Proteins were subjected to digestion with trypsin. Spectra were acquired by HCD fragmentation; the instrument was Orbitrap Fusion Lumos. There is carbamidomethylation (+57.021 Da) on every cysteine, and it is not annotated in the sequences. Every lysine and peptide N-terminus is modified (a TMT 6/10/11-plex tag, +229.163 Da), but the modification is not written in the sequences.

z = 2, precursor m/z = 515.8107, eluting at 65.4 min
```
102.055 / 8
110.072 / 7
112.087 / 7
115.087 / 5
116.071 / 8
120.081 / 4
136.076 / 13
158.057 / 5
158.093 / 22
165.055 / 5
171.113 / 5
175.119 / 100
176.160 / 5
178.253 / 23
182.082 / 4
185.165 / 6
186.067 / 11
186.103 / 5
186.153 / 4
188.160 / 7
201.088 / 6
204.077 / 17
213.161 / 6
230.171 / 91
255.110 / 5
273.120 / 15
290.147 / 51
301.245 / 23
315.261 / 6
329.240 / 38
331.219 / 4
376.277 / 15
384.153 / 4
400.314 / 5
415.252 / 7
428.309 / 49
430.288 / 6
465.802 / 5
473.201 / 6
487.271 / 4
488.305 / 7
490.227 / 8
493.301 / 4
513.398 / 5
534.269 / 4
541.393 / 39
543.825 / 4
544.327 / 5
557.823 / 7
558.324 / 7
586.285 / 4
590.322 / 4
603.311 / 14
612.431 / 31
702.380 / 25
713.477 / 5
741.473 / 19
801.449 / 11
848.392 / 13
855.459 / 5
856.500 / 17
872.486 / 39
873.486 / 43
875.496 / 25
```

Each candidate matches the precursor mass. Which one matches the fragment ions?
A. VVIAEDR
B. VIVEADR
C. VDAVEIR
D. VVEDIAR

A, that is, VVIAEDR.

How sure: 99%
Peak annotations: {"102.055": "immonium E", "112.087": "immonium R-NH3", "158.093": "y1-NH3", "175.119": "y1", "185.165": "int. VI-CO", "201.088": "int. AE", "213.161": "int. VI", "230.171": "tag ion", "273.120": "y2-NH3", "290.147": "y2", "301.245": "a1", "329.240": "b1", "400.314": "a2", "428.309": "b2", "473.201": "y4-NH3", "490.227": "y4", "513.398": "a3", "541.393": "b3", "586.285": "y5-NH3", "603.311": "y5", "612.431": "b4", "702.380": "y6", "713.477": "a5", "741.473": "b5", "856.500": "b6"}